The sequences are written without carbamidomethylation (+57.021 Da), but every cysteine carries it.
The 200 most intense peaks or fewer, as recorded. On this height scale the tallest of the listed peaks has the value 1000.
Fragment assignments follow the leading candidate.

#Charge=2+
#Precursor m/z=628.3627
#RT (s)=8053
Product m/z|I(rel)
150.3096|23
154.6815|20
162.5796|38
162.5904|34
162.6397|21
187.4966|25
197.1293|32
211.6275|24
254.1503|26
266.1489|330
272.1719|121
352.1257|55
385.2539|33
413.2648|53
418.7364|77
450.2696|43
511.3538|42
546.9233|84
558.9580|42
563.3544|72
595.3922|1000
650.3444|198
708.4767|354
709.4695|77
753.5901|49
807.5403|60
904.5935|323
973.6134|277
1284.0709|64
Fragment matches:
  272.1719 y2+ +PR
  385.2539 y3+ +I
  595.3922 y5+ +PI
  708.4767 y6+ +I
  807.5403 y7+ +V
  904.5935 y8+ +P
  352.1257 b3+ +AIS[+79.9663]
  973.6134 y9-H3PO4+
  254.1503 b3-H3PO4+
  450.2696 b5-H3PO4+
  563.3544 b6-H3PO4+
  197.1293 int PV
Possible peptides:
* AIS[+79.9663]PVIPIIPR: 0.99
Modified residues: phosphorylation on S3
Molecular formula: C56H99N14O16P
Mass error: +0.6 ppm
Matched intensity: 67%
Bonds covered: 6 of 10
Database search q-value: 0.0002
Observed mass: 1254.711 Da
Order not fixed by the main ion series: A1-S3, P7-I8, P10-R11

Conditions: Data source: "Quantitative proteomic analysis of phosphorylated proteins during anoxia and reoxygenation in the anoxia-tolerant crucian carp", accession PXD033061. Biological source: Carassius carassius. Sample details: material: brain; extract: phosphopeptides (TiO2 enrichment). Cleaved with trypsin. Instrument = Q Exactive.